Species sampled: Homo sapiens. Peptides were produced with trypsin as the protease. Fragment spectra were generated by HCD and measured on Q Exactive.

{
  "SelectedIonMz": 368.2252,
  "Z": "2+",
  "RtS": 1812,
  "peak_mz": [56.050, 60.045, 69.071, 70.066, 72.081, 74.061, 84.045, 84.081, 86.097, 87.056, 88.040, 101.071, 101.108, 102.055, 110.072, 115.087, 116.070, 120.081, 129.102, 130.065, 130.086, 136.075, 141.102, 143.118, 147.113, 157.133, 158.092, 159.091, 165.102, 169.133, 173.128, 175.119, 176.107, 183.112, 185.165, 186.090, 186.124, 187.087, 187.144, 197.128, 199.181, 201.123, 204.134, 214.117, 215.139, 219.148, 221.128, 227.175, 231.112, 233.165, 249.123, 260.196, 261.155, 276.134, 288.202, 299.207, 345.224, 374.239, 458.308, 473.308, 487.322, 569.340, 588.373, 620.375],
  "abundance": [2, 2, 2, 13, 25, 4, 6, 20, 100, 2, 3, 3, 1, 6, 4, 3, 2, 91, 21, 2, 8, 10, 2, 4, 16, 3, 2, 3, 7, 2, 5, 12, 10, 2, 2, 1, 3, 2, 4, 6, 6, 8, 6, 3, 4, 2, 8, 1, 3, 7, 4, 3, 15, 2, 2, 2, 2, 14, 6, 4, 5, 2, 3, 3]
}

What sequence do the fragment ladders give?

Precursor: m/z 368.2252; charge: 2+; neutral mass: 734.436 Da.

y series, read from the C-terminus, starting from water plus a proton (19.018):
y1 147.113: +128.095 = K
y2 204.134: +57.021 = G
y3 261.155: +57.021 = G
y4 374.239: +113.084 = L/I
y5 487.322: +113.083 = L/I
y6 588.373: +101.051 = T
Mass difference, last y ion to MH+: 147.07 = F

Match: FTILGGK, calculated mass 734.433 Da. The mass differences alone cannot distinguish L from I.

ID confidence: 99%
Labelled peaks:
86.097: L/I immonium
120.081: F immonium
129.102: y1-H2O
84.081: K-NH3 immonium
147.113: y1
261.155: y3
374.239: y4
130.086: y1-NH3
221.128: a2
199.181: int. IL-CO
197.128: int. TI-H2O
204.134: y2
487.322: y5
74.061: T immonium
249.123: b2
215.139: int. TI
187.144: int. TI-CO
231.112: b2-H2O
588.373: y6
186.124: y2-H2O
101.108: K immonium
227.175: int. IL